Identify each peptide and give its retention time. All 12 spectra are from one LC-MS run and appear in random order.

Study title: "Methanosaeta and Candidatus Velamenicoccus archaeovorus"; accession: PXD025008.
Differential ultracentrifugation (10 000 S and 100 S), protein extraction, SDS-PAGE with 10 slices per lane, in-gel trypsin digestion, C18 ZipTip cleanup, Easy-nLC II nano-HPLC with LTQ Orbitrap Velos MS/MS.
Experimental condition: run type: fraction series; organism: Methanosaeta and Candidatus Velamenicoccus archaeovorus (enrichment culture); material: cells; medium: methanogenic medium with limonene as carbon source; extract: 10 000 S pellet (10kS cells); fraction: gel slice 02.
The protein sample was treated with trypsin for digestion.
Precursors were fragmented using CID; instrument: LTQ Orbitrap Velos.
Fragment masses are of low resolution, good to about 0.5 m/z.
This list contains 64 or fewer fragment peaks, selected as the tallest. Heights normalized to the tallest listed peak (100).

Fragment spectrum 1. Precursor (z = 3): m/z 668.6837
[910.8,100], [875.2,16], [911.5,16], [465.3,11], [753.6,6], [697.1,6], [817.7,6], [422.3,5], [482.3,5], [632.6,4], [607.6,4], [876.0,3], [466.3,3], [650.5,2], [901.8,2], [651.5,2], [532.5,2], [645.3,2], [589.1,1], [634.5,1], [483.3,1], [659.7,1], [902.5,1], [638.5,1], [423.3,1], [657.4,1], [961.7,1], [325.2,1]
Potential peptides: {"AIADQLESIRQENFELK": "99%"}
Fragment annotation:
- y15(2+), 910.8
- y14(2+), 875.2
- y11(3+), 465.3
- y12(2+), 753.6
- y11(2+), 697.1
- y13(2+), 817.7
- b5-17, 482.3
- y10(2+), 632.6
- y15(3+), 607.6
- y5, 650.5
- y8(2+), 532.5
- b5-17 13C, 483.3
RT (min): 60.0

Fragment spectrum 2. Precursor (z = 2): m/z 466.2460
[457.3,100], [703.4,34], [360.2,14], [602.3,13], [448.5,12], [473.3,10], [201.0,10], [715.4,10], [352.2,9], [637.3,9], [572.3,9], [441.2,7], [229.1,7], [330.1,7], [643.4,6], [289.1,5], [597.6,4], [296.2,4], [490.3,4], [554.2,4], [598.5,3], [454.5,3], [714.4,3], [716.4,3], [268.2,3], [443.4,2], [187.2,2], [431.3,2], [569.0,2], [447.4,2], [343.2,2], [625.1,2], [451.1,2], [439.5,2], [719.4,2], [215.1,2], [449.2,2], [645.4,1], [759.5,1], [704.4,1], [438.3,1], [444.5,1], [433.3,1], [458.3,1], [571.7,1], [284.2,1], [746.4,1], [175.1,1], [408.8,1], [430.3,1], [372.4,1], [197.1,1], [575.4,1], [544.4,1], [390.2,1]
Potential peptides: {"DLTELANR": "99%"}
Fragment annotation:
- parent-18(2+), 457.3
- y6, 703.4
- y3, 360.2
- y5, 602.3
- y4, 473.3
- a2, 201.0
- y6(2+), 352.2
- b5, 572.3
- b4-18, 441.2
- b2, 229.1
- b3, 330.1
- b6, 643.4
- y2, 289.1
- a4, 431.3
- y6 13C, 704.4
RT (min): 35.3

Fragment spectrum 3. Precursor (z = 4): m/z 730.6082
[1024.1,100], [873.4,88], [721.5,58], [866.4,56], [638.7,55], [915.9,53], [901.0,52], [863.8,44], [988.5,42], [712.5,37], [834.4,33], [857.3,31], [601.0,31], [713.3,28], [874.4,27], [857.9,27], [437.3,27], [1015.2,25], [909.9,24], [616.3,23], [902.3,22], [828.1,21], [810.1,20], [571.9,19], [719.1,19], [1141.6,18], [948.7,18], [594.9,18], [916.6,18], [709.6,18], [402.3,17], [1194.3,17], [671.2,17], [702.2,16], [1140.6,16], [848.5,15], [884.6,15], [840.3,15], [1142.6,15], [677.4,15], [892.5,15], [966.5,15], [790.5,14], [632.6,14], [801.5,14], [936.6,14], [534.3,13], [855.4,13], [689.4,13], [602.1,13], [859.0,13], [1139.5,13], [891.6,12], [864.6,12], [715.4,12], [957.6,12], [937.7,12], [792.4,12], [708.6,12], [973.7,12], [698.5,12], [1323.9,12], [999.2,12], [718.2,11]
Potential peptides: {"TETPAAVSYHMNNTTISLDPSSSIAGVR": "99%"}
Fragment annotation:
- b19(2+), 1024.1
- y9, 873.4
- y17(2+) or b16(2+), 866.4
- b17-18(2+), 901.0
- y25(3+), 863.8
- y10, 988.5
- y9 13C, 874.4
- y9(2+), 437.3
- b17(2+), 909.9
- b11(2+) or y12(2+), 594.9
- y4, 402.3
- y14(2+), 702.2
- b18(2+), 966.5
- y7, 689.4
- b18-18(2+), 957.6
- b26(2+), 1323.9
RT (min): 54.9

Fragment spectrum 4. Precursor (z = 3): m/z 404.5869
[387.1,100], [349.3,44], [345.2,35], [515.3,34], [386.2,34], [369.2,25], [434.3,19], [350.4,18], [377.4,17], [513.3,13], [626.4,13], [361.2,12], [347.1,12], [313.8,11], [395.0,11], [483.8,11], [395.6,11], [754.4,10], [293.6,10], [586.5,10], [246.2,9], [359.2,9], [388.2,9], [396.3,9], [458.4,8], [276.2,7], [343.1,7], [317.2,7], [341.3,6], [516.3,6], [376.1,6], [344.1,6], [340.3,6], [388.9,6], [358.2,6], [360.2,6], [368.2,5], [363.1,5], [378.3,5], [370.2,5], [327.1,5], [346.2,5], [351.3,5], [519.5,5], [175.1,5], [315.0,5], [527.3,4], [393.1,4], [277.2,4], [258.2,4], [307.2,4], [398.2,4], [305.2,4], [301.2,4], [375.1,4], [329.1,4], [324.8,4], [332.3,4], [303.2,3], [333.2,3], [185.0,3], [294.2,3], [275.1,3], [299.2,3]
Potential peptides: {"ASAALVLAGLVAR": "99%"}
Fragment annotation:
- b8(2+), 349.3
- y3, 345.2
- y5, 515.3
- b10(2+), 434.3
- b6, 513.3
- b7, 626.4
- b7(2+), 313.8
- b11(2+), 483.8
- b9, 754.4
- y6(2+), 293.6
- y2, 246.2
- y4, 458.4
- y5 13C, 516.3
- y1, 175.1
- y11(2+), 527.3
- b4, 301.2
RT (min): 61.8

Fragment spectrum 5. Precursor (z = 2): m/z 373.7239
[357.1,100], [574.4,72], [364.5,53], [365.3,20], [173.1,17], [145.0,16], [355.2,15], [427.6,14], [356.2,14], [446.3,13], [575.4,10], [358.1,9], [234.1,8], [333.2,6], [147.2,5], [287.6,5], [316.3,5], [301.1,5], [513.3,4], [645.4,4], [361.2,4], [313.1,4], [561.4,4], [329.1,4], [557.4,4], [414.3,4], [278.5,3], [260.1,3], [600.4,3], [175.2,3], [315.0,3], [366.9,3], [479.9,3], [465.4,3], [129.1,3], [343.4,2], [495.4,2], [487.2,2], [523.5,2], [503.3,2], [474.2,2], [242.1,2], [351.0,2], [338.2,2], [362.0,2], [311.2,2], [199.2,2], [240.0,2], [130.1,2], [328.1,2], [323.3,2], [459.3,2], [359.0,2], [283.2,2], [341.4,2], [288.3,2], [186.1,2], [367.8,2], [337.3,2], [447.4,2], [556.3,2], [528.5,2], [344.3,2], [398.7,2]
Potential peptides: {"TAQLVSK": "99%"}
Fragment annotation:
- y5, 574.4
- parent-18(2+), 364.5
- b2, 173.1
- a2, 145.0
- y4, 446.3
- y5 13C, 575.4
- y2, 234.1
- y3, 333.2
- y1, 147.2
- b3, 301.1
- b5, 513.3
- y6, 645.4
- y5-17, 557.4
- b4, 414.3
- b6, 600.4
- y1-18, 129.1
- y4 13C, 447.4
RT (min): 9.3

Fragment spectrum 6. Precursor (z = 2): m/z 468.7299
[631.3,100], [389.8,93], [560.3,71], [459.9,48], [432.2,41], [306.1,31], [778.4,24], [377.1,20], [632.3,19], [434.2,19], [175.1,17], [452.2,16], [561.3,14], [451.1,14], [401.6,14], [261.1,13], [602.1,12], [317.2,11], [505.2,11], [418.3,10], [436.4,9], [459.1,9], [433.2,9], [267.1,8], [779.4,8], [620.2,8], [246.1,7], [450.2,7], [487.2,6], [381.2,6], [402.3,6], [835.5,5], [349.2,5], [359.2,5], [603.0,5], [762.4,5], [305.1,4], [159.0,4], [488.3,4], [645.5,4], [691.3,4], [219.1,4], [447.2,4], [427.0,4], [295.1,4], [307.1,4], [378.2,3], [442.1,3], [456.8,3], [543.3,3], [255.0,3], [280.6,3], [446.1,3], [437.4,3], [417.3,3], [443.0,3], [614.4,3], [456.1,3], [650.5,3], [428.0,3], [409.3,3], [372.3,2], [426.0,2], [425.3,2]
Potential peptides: {"TGFAQDAAR": "99%"}
Fragment annotation:
- y6, 631.3
- y7(2+), 389.8
- y5, 560.3
- parent-18(2+), 459.9
- y4, 432.2
- b3, 306.1
- y7, 778.4
- b4, 377.1
- y6 13C, 632.3
- y1, 175.1
- y5 13C, 561.3
- y3, 317.2
- b5, 505.2
- y8(2+), 418.3
- y4 13C, 433.2
- y7 13C, 779.4
- b6, 620.2
- y2, 246.1
- b5-18, 487.2
- y8, 835.5
- a4, 349.2
- b4-18, 359.2
- b8, 762.4
- b2, 159.0
- b7, 691.3
- b4 13C, 378.2
- y5-17, 543.3
- y6-17, 614.4
RT (min): 16.0

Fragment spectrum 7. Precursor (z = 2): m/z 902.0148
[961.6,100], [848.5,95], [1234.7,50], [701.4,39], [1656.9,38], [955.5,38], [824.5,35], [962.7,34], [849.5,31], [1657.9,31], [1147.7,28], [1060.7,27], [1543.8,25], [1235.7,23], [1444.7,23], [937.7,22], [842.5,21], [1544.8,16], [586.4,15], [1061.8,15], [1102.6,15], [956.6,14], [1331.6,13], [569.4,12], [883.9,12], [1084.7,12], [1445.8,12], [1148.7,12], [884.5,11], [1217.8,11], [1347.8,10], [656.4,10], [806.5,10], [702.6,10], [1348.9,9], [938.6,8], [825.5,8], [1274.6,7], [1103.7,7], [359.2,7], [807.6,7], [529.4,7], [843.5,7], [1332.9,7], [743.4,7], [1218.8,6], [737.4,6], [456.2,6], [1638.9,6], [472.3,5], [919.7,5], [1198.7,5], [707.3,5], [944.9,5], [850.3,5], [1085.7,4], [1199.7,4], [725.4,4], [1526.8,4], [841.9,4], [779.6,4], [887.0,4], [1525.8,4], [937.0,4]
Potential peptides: {"GAVDLISSVLFDGGLVIK": "99%"}
Fragment annotation:
- y9, 961.6
- y8, 848.5
- y12, 1234.7
- y7, 701.4
- b17, 1656.9
- b10, 955.5
- b9-18, 824.5
- y9 13C, 962.7
- y8 13C, 849.5
- b17 13C, 1657.9
- y11, 1147.7
- y10, 1060.7
- b16, 1543.8
- y12 13C, 1235.7
- b15, 1444.7
- b10-18, 937.7
- b9, 842.5
- b16 13C, 1544.8
- y6, 586.4
- y10 13C, 1061.8
- b11, 1102.6
- b10 13C, 956.6
- b14, 1331.6
- b6 or y6-17, 569.4
- b11-18, 1084.7
- b15 13C, 1445.8
- y11 13C, 1148.7
- b12 or y12-17, 1217.8
- y13, 1347.8
- b7, 656.4
- y7 13C, 702.6
- y13 13C, 1348.9
- b10-18 13C, 938.6
- b9-18 13C, 825.5
- b13, 1274.6
- b11 13C, 1103.7
- y3, 359.2
- y5, 529.4
- b9 13C, 843.5
- b8, 743.4
- b5, 456.2
- b17-18, 1638.9
- y4, 472.3
- b11-18 13C, 1085.7
- b8-18, 725.4
- b16-17, 1526.8
- y15-18(2+), 779.6
- b16-18, 1525.8
RT (min): 76.3

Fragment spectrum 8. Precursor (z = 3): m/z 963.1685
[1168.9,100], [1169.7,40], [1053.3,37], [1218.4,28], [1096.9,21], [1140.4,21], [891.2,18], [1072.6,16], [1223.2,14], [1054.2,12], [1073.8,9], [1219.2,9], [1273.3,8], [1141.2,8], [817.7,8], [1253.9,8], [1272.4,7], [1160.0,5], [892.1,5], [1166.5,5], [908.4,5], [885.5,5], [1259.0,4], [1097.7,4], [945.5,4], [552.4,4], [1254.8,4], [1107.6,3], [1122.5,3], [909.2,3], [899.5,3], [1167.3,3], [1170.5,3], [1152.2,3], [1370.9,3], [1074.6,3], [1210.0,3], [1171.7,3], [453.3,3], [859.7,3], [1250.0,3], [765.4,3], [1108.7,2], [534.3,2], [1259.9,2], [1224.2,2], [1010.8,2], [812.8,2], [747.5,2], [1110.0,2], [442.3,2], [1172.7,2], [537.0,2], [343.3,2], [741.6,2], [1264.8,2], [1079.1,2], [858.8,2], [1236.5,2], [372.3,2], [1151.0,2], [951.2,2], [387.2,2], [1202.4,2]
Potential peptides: {"FSFAVGSSPQVFPHEVVPSFGAQIPQK": "90%"}
Fragment annotation:
- y22(2+), 1168.9
- y19(2+), 1053.3
- y23(2+), 1218.4
- y20(2+), 1096.9
- y21(2+), 1140.4
- y16(2+), 891.2
- y10, 1072.6
- y10 13C, 1073.8
- y15(2+), 817.7
- b5, 552.4
- b11, 1107.6
- y26(2+), 1370.9
- b4, 453.3
- b8-18, 765.4
- b11 13C, 1108.7
- b5-18, 534.3
- y7, 741.6
- y3, 372.3
RT (min): 66.1

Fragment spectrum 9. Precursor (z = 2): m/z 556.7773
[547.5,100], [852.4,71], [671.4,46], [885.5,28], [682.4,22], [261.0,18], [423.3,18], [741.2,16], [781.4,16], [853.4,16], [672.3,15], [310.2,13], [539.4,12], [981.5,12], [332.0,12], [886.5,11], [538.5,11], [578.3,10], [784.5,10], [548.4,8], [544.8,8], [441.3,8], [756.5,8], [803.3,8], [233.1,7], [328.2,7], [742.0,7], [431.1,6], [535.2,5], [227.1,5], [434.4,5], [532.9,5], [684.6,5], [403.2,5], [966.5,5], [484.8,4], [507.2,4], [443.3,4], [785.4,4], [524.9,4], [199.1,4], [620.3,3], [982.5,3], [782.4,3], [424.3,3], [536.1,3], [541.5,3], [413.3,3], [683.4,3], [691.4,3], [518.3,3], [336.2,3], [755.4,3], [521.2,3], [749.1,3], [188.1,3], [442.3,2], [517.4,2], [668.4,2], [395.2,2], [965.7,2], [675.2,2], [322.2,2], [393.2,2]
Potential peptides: {"MEAVQMLYK": "99%"}
Fragment annotation:
- parent-18(2+), 547.5
- y7, 852.4
- y5, 682.4
- b2, 261.0
- y3, 423.3
- y6, 781.4
- y7 13C, 853.4
- y2, 310.2
- y8, 981.5
- b3, 332.0
- b7, 803.3
- a2, 233.1
- b4, 431.1
- a4, 403.2
- b8, 966.5
- y8 13C, 982.5
- y6 13C, 782.4
- y3 13C, 424.3
- y5 13C, 683.4
RT (min): 41.9

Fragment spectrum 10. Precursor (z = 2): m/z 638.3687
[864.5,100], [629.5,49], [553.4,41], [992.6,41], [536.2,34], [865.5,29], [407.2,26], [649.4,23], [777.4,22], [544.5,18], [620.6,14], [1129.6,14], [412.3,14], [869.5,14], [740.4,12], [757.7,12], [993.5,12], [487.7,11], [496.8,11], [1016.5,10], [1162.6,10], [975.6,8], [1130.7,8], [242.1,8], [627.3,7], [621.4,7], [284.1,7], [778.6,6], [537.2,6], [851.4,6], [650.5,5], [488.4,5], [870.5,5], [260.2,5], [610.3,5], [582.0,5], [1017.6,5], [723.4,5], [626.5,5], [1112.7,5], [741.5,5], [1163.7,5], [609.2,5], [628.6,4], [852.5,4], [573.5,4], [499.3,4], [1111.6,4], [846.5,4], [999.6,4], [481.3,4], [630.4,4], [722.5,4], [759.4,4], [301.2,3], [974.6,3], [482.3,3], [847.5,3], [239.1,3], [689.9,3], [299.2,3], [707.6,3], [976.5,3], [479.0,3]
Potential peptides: {"LGLQSQIEFLK": "99%"}
Fragment annotation:
- y7, 864.5
- parent-18(2+), 629.5
- y9(2+), 553.4
- y8, 992.6
- y4, 536.2
- y7 13C, 865.5
- y3, 407.2
- y5, 649.4
- y6, 777.4
- y9-18(2+), 544.5
- b10, 1129.6
- b4, 412.3
- b8, 869.5
- b7, 740.4
- y8 13C, 993.5
- y8-18(2+), 487.7
- y8(2+), 496.8
- b9, 1016.5
- y10, 1162.6
- y8-17, 975.6
- b10 13C, 1130.7
- y2-18, 242.1
- b6, 627.3
- b3, 284.1
- y6 13C, 778.6
- y4 13C, 537.2
- b8-18, 851.4
- y5 13C, 650.5
- b8 13C, 870.5
- y2, 260.2
- b6-17, 610.3
- b9 13C, 1017.6
- b7-17, 723.4
- b7 13C, 741.5
- y10 13C, 1163.7
- b6-18, 609.2
- b5, 499.3
- b10-18, 1111.6
- y7-18, 846.5
- b5-18, 481.3
- b7-18, 722.5
- y6-18, 759.4
- y8-18, 974.6
- y8-17 13C, 976.5
RT (min): 55.8

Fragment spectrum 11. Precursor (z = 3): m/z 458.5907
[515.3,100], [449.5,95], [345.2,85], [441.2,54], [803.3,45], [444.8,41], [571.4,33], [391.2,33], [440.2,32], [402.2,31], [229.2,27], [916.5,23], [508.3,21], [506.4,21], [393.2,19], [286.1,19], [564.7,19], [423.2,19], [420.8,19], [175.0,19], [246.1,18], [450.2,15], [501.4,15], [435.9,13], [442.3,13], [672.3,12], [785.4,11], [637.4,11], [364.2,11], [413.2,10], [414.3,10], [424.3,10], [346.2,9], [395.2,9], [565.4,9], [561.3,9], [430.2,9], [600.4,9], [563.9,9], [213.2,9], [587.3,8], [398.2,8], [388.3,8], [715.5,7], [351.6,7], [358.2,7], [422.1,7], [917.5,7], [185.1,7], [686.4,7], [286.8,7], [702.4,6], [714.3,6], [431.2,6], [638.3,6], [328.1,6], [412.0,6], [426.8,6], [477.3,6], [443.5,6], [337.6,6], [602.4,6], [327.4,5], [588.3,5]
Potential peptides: {"TLRDDAMLLVAR": "99%"}
Fragment annotation:
- b9(2+), 515.3
- y3, 345.2
- b7, 803.3
- y8(2+), 444.8
- y5, 571.4
- y4-18, 440.2
- b7(2+), 402.2
- b8, 916.5
- b9-18(2+), 506.4
- b7-18(2+), 393.2
- b10(2+), 564.7
- y1, 175.0
- y2, 246.1
- y8-18(2+), 435.9
- b6, 672.3
- b11(2+), 600.4
- y6(2+), 351.6
- b8 13C, 917.5
- y6, 702.4
RT (min): 52.7

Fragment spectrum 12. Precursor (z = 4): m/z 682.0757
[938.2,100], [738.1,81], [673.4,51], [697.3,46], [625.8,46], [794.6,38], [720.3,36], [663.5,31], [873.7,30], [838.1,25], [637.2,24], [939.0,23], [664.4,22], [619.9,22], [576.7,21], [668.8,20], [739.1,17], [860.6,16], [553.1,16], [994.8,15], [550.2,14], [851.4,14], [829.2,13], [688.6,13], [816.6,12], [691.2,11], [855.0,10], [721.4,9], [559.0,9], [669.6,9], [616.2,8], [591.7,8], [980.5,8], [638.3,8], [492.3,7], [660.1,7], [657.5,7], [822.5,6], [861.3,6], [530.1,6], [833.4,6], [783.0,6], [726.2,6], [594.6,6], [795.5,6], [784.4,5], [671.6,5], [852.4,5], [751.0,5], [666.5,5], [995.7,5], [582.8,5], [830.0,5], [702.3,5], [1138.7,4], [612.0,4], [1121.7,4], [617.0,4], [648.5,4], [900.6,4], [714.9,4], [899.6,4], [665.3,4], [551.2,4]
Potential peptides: {"GRDEQYRNELNVLSAELTSC[+71.0371]DNK": "99%"}
Fragment annotation:
- b16(2+), 938.2
- y6 or b12(2+), 738.1
- b18(3+), 697.3
- b16(3+), 625.8
- b13(2+), 794.6
- b17(3+), 663.5
- b15(2+), 873.7
- b14(2+) or y21(3+), 838.1
- y5, 637.2
- b22(3+), 860.6
- b17(2+), 994.8
- y4, 550.2
- y7, 851.4
- b11(2+), 688.6
- y5 13C, 638.3
- y7-18, 833.4
- y7 13C, 852.4
- y4 13C, 551.2
RT (min): 58.5